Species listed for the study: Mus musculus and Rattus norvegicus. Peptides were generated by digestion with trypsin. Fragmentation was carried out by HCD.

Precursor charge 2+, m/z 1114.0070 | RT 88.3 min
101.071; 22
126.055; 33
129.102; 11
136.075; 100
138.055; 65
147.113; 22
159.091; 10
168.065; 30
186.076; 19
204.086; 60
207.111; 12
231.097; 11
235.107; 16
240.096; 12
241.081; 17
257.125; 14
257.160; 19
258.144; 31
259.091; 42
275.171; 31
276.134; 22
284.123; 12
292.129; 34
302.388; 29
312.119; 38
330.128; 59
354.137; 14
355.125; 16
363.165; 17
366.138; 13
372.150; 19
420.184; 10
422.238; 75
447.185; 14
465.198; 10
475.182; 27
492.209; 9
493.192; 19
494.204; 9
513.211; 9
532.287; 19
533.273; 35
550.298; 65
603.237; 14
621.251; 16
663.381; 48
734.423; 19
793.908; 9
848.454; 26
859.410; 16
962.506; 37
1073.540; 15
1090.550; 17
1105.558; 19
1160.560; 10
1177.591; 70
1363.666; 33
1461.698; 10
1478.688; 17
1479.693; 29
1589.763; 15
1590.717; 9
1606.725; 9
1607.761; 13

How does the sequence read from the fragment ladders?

Taking the precursor at m/z 1114.0070 with its charge of 2+, we get a neutral mass of 2225.999 Da.

y ladder (C-terminus first), start = water + proton (19.018):
y1 147.113: +128.095 = K
y2 275.171: +128.058 = Q
y3 422.238: +147.067 = F
y4 550.298: +128.060 = Q
y5 663.381: +113.083 = L/I
y6 734.423: +71.042 = A
y7 848.454: +114.031 = N
y8 962.506: +114.052 = N
y9 1090.550: +128.044 = Q
y10 1177.591: +87.041 = S
y11 1363.666: +186.075 = W
y12 1478.688: +115.022 = D
The gap from the last y ion to the whole peptide (MH+) is 748.32, which corresponds to a gap (residues unknown)

b-ion ladder, read starting at the N-terminus, from a single proton (1.007):
b2 259.091: +258.084 = a mass that would fit E + E
b3 330.128: +71.037 = A
b4 493.192: +163.064 = Y
b5 621.251: +128.059 = Q

b 621.251 plus y 1478.688 differs from the neutral mass plus two protons by 128.08 = Q

Partial sequence: [258.084]AYQQDWSQNNALQFQK. Mass does not tell L from I, so L stands for either.

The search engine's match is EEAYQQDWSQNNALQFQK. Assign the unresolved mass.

EE accounts for the 258.084 gap (calc. 258.085).
Whole peptide: calculated 2225.998 Da, measured 2225.999.

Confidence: firm
Peak assignments: imm. Q (101.071) | y1-H2O+ (129.102) | imm. Y (136.075) | y1+ (147.113) | imm. W (159.091) | internal-AY-CO (207.111) | a2+ (231.097) | internal-AY (235.107) | b2-H2O+ (241.081) | internal-QQ (257.125) | y2-H2O+ (257.160) | y2-NH3+ (258.144) | b2+ (259.091) | y2+ (275.171) | internal-QF (276.134) | internal-YQ (292.129) | b3-H2O+ (312.119) | b3+ (330.128) | internal-AYQ (363.165) | internal-QQD (372.150) | internal-YQQ (420.184) | y3+ (422.238) | a4+ (465.198) | b4-H2O+ (475.182) | internal-EAYQ (492.209) | b4+ (493.192) | b4+ iso1 (494.204) | y4-H2O+ (532.287) | y4-NH3+ (533.273) | y4+ (550.298) | b5-H2O+ (603.237) | b5+ (621.251) | y5+ (663.381) | y6+ (734.423) | y7+ (848.454) | y14-NH3++ (859.410) | y8+ (962.506) | y9-NH3+ (1073.540) | y9+ (1090.550) | y10-NH3+ (1160.560) | y10+ (1177.591) | y11+ (1363.666) | y12+ (1478.688) | y12+ iso1 (1479.693)